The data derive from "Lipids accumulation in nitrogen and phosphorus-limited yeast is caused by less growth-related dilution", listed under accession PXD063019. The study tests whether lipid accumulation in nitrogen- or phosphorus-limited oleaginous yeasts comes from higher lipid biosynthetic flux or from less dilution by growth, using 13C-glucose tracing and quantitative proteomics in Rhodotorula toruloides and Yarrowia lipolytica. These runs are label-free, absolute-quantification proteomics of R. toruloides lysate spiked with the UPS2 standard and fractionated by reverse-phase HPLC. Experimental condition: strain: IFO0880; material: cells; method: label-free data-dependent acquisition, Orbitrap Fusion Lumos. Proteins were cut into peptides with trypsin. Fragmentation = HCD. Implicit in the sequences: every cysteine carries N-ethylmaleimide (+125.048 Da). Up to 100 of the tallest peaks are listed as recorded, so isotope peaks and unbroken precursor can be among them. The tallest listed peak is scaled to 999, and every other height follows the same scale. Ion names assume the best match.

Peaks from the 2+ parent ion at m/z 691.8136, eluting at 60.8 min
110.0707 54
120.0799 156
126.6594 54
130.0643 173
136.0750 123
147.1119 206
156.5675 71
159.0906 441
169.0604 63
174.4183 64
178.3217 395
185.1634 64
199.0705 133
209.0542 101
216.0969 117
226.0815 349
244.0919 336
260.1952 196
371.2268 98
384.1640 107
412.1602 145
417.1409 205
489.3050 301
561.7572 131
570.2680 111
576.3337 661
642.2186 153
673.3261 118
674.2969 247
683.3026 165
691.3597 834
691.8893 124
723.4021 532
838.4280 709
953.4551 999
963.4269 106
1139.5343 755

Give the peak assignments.
120.0799 [imm. F], 147.1119 [y1+], 159.0906 [imm. W], 216.0969 [a2+], 226.0815 [b2-H2O+], 244.0919 [b2+], 260.1952 [y2+], 371.2268 [y3-NH3+], 412.1602 [b3-H2O+], 417.1409 [internal-WDD], 489.3050 [y4+], 561.7572 [y9-NH3++], 570.2680 [y9++], 576.3337 [y5+], 642.2186 [b5-H2O+], 683.3026 [precursor-NH3++], 723.4021 [y6+], 838.4280 [y7+], 953.4551 [y8+], 1139.5343 [y9+]

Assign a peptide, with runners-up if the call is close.
ENWDDFSTQLK (confidence 0.99)

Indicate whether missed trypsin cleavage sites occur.
No missed cleavages.

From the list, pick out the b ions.
b2.